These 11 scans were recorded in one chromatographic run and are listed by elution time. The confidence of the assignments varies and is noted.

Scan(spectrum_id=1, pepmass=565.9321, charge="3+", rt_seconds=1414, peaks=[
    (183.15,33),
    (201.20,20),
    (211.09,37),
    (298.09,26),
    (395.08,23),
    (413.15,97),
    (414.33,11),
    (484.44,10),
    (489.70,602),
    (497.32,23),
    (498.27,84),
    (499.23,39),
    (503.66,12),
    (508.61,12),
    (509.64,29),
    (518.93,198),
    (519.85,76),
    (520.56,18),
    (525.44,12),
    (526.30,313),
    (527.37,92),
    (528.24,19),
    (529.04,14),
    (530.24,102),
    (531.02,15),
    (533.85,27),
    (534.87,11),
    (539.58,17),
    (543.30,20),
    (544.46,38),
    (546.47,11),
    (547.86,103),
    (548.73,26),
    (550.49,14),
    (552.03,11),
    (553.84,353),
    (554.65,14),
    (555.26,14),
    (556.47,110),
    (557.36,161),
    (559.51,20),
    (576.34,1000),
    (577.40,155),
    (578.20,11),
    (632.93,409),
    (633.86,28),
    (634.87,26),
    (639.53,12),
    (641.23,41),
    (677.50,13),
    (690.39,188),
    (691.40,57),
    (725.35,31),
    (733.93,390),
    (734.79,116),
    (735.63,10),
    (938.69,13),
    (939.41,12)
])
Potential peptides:
1. EVSDIDPAEDEKGYK selected as M+1: 0.90
Chemical formula: C72H111N17O30; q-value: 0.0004
Fragment matches:
b2-H2O: 211.09
b3-H2O: 298.09
b4-H2O: 413.15
b4-H2O isotope: 414.33
y13+++: 489.70
y9++: 518.93
b5-H2O: 526.30
b5-H2O isotope: 527.37
b5: 544.46
y10++: 576.34
y11++: 632.93
b6-H2O: 641.23
y12++: 690.39
y13++: 733.93

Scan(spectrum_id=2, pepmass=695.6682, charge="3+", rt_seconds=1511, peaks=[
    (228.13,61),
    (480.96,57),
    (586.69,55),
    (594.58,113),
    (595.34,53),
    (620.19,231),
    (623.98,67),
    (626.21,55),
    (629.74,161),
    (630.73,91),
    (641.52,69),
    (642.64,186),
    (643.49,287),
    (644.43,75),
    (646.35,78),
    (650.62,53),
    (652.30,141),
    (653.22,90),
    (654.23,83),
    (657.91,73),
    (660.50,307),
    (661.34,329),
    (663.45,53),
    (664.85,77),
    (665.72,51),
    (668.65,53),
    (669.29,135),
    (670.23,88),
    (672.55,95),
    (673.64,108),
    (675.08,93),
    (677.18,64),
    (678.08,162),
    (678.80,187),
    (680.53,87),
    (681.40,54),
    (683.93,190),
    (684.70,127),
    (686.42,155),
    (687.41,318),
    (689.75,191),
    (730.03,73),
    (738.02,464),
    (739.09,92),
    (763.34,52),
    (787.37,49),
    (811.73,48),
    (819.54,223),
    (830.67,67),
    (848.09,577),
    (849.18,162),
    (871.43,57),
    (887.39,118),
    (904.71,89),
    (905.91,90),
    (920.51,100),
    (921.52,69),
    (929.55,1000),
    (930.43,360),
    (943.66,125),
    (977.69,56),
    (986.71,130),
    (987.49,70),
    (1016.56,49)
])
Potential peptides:
1. LNYGYGNN(+0.98)GKDTNEGVQIK: 0.75
2. LNYGYGNNGKDTN(+0.98)EGVQIK: 0.10
3. LNYGYGN(+0.98)NGKDTNEGVQIK: 0.05
Fragment matches (first sequence):
b2: 228.13
y17+++: 620.19
y12-H2O++: 643.49
y12++: 652.30
precursor-H2O+++: 689.75
y14++: 738.02
y7: 787.37
y15++: 819.54
y16++: 848.09
y8-NH3: 871.43
y17-H2O++: 920.51
y17++: 929.55
y18++: 986.71

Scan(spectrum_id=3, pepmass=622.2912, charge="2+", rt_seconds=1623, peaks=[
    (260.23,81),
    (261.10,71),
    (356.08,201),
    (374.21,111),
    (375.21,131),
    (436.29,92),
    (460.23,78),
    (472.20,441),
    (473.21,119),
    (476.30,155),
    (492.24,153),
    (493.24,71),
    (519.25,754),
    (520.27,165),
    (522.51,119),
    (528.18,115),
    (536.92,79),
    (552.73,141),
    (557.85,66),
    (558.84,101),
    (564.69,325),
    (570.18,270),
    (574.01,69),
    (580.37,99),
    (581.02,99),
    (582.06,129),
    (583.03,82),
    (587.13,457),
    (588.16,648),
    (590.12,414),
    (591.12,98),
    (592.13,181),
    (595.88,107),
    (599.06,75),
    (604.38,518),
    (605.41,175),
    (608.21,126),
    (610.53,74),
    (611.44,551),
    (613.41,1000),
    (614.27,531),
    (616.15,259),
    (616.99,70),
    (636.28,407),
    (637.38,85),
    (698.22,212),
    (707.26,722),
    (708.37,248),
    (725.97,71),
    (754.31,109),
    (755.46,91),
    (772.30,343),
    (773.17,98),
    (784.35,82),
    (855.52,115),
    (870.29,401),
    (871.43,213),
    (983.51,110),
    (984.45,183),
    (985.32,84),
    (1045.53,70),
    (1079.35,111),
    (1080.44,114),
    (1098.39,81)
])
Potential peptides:
1. EMLYAC(+57.02)TN(+0.98)IK: 0.99
Chemical formula: C53H86N12O18S2; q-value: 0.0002
Fragment matches:
y2: 260.23
b3-H2O: 356.08
b3: 374.21
y3: 375.21
y4: 476.30
y8++: 492.24
b4-H2O: 519.25
b4-H2O isotope: 520.27
y9++: 557.85
b5: 608.21
precursor-H2O++: 613.41
y5: 636.28
y5 isotope: 637.38
y6: 707.26
y6 isotope: 708.37
y7: 870.29
y7 isotope: 871.43
y8: 983.51
b8: 984.45
b8 isotope: 985.32
b9-H2O: 1079.35
b9-NH3: 1080.44

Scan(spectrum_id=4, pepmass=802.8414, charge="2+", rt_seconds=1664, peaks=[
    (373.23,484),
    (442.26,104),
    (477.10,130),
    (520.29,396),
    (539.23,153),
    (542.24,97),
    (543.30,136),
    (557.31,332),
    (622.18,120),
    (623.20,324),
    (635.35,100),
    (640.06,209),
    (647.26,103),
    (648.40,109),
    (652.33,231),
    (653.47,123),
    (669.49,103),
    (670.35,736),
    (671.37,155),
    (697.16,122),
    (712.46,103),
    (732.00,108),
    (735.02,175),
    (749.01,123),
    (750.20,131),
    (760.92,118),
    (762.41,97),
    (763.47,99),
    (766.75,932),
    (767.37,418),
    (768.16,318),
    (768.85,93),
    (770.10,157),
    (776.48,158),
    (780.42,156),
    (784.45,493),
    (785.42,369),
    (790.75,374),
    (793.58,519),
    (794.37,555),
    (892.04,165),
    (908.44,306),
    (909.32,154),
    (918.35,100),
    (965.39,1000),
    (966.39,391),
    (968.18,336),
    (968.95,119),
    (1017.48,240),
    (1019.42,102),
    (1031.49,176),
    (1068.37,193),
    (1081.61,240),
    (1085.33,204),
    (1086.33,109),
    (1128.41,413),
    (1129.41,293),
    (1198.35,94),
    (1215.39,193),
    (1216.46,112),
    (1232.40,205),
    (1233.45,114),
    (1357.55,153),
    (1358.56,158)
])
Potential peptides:
1. C(+57.02)SNN(+0.98)YGPYQFPEK: 0.60
2. C(+57.02)SN(+0.98)NYGPYQFPEK: 0.35
Fragment matches (first sequence):
y3: 373.23
b4: 477.10
y4: 520.29
b5-H2O or y10++: 622.18
b5-NH3: 623.20
b5: 640.06
y5: 648.40
b6: 697.16
precursor-H2O++: 793.58
y7: 908.44
y7 isotope: 909.32
y8: 965.39
y8 isotope: 966.39
b9-NH3: 1068.37
b9: 1085.33
b9 isotope: 1086.33
y9: 1128.41
y9 isotope: 1129.41
b10-NH3: 1215.39
b10-NH3 isotope: 1216.46
b10: 1232.40
b10 isotope: 1233.45
y11: 1357.55
y11 isotope: 1358.56

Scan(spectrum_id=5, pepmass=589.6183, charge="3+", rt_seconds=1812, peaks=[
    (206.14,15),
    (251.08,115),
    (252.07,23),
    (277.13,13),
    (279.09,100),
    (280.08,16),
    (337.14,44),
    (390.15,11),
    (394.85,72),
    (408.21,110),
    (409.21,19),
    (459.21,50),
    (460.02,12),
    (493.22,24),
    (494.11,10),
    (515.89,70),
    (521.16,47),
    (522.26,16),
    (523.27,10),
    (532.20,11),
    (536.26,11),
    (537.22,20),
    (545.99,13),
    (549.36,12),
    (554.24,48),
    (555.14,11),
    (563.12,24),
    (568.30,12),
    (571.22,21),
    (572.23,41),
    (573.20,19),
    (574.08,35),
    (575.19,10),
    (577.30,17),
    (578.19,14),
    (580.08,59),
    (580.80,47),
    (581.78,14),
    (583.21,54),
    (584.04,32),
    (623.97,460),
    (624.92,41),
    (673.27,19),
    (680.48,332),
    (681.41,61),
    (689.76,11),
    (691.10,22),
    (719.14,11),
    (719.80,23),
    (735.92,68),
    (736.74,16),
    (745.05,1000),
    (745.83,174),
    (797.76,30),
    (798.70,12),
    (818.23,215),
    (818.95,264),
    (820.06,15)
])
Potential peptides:
1. MFEISELEN(+0.98)GREGVR: 0.98
Chemical formula: C74H119N21O27S; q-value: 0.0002; Species: Eubacterium limosum
Fragment matches:
a2: 251.08
b2: 279.09
y6++: 337.14
y7++: 394.85
b3: 408.21
b3 isotope: 409.21
y8++: 459.21
y9++: 515.89
b4: 521.16
b4 isotope: 522.26
y11++: 623.97
y12++: 680.48
y13++: 745.05
y14++: 818.23

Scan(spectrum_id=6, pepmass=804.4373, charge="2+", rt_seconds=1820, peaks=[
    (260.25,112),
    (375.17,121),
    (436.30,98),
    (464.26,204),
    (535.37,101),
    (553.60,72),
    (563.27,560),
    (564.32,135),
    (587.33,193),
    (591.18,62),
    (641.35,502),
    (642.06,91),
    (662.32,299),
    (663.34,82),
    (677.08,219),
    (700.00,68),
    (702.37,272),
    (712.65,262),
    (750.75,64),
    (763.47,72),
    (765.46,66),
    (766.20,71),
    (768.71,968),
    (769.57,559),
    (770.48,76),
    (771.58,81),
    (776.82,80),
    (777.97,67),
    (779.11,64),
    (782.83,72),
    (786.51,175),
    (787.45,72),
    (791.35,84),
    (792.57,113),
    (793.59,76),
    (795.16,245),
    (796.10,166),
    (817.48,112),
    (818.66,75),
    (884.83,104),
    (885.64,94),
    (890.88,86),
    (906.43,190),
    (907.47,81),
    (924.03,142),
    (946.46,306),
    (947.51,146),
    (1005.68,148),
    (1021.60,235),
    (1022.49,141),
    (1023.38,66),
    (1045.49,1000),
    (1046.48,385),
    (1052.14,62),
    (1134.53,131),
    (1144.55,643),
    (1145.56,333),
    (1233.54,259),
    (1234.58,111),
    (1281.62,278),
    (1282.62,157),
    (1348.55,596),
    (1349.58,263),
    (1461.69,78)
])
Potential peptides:
1. ALAAHVVEN(+0.98)DLVDLK: 0.99
Chemical formula: C71H118N18O24; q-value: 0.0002
Fragment matches:
y2: 260.25
y3: 375.17
a5: 436.30
b5: 464.26
a6: 535.37
b6: 563.27
b6 isotope: 564.32
y5: 587.33
y11++: 641.35
b7: 662.32
b7 isotope: 663.34
y12++: 677.08
y6: 702.37
y13++: 712.65
a8: 763.47
y14++: 768.71
b8: 791.35
y7: 817.48
y7 isotope: 818.66
b9: 906.43
b9 isotope: 907.47
y8: 946.46
y8 isotope: 947.51
y9: 1045.49
y9 isotope: 1046.48
b11: 1134.53
y10: 1144.55
y10 isotope: 1145.56
b12: 1233.54
b12 isotope: 1234.58
y11: 1281.62
y11 isotope: 1282.62
b13: 1348.55
b13 isotope: 1349.58
b14: 1461.69

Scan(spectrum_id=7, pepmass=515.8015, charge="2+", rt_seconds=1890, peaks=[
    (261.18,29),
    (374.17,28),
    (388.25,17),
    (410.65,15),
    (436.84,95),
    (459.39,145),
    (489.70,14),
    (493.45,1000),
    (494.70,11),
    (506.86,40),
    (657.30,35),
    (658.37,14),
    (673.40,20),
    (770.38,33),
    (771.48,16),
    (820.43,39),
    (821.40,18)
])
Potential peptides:
1. IFPAIN(+0.98)LNK: 0.90
2. IPFAIN(+0.98)LNK: 0.05
Chemical formula: C49H79N11O13; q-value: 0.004; Species: Eubacterium limosum
Fragment matches (first sequence):
y3: 374.17
y8++: 459.39
precursor-H2O++: 506.86
b6: 657.30
b6 isotope: 658.37

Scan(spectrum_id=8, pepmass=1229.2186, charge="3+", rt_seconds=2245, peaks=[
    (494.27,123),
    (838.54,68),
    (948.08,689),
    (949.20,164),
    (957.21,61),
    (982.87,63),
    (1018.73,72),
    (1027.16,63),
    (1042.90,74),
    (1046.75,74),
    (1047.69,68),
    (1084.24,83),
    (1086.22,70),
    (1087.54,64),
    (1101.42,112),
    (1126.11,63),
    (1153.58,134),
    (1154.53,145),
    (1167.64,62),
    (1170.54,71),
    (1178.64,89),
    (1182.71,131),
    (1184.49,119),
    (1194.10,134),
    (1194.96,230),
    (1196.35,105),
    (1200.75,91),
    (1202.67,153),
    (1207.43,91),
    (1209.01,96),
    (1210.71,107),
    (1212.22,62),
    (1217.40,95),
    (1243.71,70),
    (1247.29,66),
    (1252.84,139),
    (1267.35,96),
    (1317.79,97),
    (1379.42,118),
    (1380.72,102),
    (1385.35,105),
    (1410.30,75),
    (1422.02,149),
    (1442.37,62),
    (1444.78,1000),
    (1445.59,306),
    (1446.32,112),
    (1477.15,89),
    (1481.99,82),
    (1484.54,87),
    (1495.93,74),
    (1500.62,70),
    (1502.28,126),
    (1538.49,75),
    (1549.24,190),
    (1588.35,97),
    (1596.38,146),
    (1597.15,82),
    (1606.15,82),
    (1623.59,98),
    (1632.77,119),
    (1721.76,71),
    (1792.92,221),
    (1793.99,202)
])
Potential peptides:
1. DMNDIPHDIGTAVN(+0.98)VQSM(+15.99)VFGNMGDDSGTGVAFTR: 0.15
2. DMNDIPHDIGTAVNVQSM(+15.99)VFGNMGDDSGTGVAFTR selected as M+1: 0.15
3. DMN(+0.98)DIPHDIGTAVNVQSM(+15.99)VFGNMGDDSGTGVAFTR: 0.10
4. DMNDIPHDIGTAVNVQ(+0.98)SM(+15.99)VFGNMGDDSGTGVAFTR: 0.05
5. anything else: 0.55
Fragment matches (first sequence):
y4: 494.27
y19++: 982.87
y21-H2O++: 1087.54
b20++: 1101.42
y12: 1182.71
b23-H2O++: 1243.71
b23++: 1252.84
b13: 1379.42
y15: 1484.54
y29++: 1500.62
y30++: 1549.24
y31++: 1606.15
b16: 1721.76

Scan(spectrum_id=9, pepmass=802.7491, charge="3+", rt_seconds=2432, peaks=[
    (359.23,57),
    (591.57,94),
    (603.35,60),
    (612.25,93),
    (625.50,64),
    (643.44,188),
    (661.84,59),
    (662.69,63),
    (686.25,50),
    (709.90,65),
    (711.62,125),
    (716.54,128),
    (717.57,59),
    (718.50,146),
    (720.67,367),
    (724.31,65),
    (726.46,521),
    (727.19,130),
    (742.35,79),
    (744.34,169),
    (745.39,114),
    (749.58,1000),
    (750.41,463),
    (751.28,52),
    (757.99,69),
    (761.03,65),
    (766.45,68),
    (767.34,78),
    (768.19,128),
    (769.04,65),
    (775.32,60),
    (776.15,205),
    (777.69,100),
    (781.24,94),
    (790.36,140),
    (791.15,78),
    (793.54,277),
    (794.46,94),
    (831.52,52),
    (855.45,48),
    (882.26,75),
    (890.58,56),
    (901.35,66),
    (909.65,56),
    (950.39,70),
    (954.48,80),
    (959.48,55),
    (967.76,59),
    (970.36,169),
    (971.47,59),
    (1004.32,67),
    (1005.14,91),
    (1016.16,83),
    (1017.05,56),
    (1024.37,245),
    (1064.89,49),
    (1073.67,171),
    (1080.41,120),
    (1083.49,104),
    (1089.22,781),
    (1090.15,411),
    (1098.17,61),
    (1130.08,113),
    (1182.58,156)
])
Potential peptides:
1. DIPTTDVDILVC(+57.02)DGFTGNIVLK selected as M+1: 0.90
Chemical formula: C106H173N25O36S; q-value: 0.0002; Species: Eubacterium limosum
Fragment matches:
y3: 359.23
y11++: 612.25
y6: 643.44
y12++: 661.84
y13++: 718.50
b13-H2O++: 720.67
b7-H2O: 724.31
y7-H2O: 726.46
b7: 742.35
y7: 744.34
b14++: 757.99
b15++: 831.52
b9: 970.36
b9 isotope: 971.47
b19++: 1024.37
b20++: 1073.67
b10: 1083.49
y20++: 1089.22
b21++: 1130.08
b11: 1182.58

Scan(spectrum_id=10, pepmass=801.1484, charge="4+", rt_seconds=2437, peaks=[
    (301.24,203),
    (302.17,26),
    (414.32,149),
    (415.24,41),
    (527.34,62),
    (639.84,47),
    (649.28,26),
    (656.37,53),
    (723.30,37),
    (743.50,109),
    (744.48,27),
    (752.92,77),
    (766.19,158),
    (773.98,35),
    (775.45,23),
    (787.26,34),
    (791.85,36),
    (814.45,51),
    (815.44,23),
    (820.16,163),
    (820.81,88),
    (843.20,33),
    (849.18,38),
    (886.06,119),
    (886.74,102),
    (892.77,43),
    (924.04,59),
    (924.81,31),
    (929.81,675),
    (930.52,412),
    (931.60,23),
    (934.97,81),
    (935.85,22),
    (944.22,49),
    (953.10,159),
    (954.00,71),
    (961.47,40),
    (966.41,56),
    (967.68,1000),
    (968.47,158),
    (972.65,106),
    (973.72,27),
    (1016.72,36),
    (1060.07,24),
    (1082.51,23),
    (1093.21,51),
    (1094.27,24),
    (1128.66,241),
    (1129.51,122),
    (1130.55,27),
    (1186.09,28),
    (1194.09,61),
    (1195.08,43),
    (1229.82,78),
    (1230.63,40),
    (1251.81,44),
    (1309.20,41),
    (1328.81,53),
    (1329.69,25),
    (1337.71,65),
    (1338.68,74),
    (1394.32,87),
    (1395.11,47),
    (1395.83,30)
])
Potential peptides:
1. DGIIQEALIETIGC(+57.02)SGMTHSAAMASEILPGK selected as M+1: 0.99
Chemical formula: C135H226N36O47S3; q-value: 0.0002; Species: Eubacterium limosum
Fragment matches:
y3: 301.24
y4: 414.32
y4 isotope: 415.24
y7: 743.50
y7 isotope: 744.48
y8: 814.45
y8 isotope: 815.44
b17-H2O++: 886.06
y27+++: 934.97
y19++: 953.10
y28+++: 972.65
y10: 1016.72
y21++: 1060.07
b10: 1082.51
b21++: 1093.21
b22++: 1128.66
b23++: 1194.09
b24++: 1229.82
b27++: 1394.32
y14-NH3: 1395.83

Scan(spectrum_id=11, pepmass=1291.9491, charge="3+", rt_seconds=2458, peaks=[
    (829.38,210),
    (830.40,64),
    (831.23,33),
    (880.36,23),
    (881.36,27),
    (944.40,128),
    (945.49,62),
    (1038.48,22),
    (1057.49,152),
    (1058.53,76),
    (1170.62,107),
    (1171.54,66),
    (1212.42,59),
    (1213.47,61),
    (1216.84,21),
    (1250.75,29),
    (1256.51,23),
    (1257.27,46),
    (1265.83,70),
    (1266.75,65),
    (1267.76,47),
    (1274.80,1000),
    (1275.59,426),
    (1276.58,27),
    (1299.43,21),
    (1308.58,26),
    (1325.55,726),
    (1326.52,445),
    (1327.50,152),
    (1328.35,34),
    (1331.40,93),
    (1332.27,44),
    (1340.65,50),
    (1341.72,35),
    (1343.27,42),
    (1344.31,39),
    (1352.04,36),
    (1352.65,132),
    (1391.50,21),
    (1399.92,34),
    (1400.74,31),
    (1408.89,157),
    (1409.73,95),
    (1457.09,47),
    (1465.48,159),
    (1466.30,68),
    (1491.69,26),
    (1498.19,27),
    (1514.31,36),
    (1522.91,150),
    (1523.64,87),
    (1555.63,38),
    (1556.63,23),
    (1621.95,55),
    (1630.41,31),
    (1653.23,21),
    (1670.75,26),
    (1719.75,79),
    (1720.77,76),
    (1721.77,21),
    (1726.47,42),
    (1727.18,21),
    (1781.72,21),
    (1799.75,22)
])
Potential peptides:
1. RTASYADDFN(+0.98)AIPGFADYVQDNTGLILDPYFSSTK: 0.40
2. RTASYADDFNAIPGFADYVQDNTGLILDPYFSSTK selected as M+1: 0.20
3. RTASYADDFNAIPGFADYVQ(+0.98)DNTGLILDPYFSSTK: 0.10
4. RTASYADDFNAIPGFADYVQDN(+0.98)TGLILDPYFSSTK: 0.05
5. anything else: 0.25
Fragment matches (first sequence):
y7: 829.38
y7 isotope: 830.40
b8: 880.36
y8: 944.40
y8 isotope: 945.49
b19++: 1038.48
y9: 1057.49
y9 isotope: 1058.53
y10: 1170.62
y10 isotope: 1171.54
b11: 1213.47
y23++: 1274.80
b12-H2O: 1308.58
y24++: 1331.40
y12: 1340.65
y12 isotope: 1341.72
b25++: 1352.65
b26++: 1408.89
b27++: 1465.48
b28++: 1522.91
b30++: 1653.23

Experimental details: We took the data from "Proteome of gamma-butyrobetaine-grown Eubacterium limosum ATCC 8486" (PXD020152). This sample is of Eubacterium limosum origin. The proteins underwent trypsin digestion. MS used: Orbitrap Fusion. Low-resolution MS/MS; allow 0.5 m/z on fragment masses.